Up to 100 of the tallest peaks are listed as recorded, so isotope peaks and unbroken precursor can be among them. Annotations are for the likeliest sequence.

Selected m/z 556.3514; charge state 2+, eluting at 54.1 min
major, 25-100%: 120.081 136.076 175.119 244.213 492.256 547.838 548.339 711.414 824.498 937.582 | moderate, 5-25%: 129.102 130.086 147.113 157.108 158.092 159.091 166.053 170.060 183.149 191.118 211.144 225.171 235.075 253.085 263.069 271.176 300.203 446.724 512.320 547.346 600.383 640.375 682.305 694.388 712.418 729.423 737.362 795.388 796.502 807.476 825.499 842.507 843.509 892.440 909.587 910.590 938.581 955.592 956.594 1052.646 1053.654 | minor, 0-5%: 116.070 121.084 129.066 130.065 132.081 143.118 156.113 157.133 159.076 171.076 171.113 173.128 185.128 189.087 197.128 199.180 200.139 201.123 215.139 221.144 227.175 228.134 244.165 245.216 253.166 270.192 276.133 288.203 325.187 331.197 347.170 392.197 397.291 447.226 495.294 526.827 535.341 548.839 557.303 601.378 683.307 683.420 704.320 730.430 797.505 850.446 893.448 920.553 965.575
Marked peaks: y1 +R at 175.119 | y2 +L at 288.203 | y6 at 600.383 | y7 +E at 729.423 | y8 +L at 842.507 | y9 +L at 955.592 | b2 +RL at 270.192 | b4 +LE at 512.320 | b6 +GA at 640.375 | b7 +A at 711.414 | b8 +L at 824.498 | b9 +L at 937.582 | y1-H2O at 157.108 | y1-NH3 at 158.092 | y2-NH3 at 271.176 | b2-NH3 at 253.166 | b4-NH3 at 495.294 | b7-NH3 at 694.388 | b8-NH3 at 807.476 | b9-NH3 at 920.553 | a7 at 683.420 | a8 at 796.502 | a9 at 909.587 | prec-H2O 2+ at 547.346 | prec-NH3 2+ at 547.838 | internal GA at 129.066 | internal AL-CO at 157.133 | internal AL at 185.128 | internal LL-CO at 199.180 | internal LL at 227.175 | prec-NH3 2+ isotope at 548.339 | prec-NH3 2+ 2nd isotope at 548.839 | b7 isotope at 712.418 | y7 isotope at 730.430 | a8 isotope at 797.505 | b8 isotope at 825.499 | y8 isotope at 843.509 | a9 isotope at 910.590 | b9 isotope at 938.581 | y9 isotope at 956.594
Proposed peptides:
1) RLLEGAALLR, 0.99
Formula: C49H90N16O13; Theoretical neutral mass: 1110.6873 Da; Share of listed intensity explained: 56%; Bond coverage: 8 of 9; Stretches of unproven order: G5-A6

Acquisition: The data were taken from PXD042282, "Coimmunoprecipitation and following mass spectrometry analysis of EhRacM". Biological source: Entamoeba histolytica HM-1:IMSS. The sample: strain: HM-1:IMSS; material: trophozoites; genotype: HA-EhRacM overexpression; treatment: DSP crosslinking; medium: BIS medium; extract: anti-HA co-immunoprecipitation eluate. Proteolytic enzyme: trypsin. Source instrument: Orbitrap Fusion Lumos.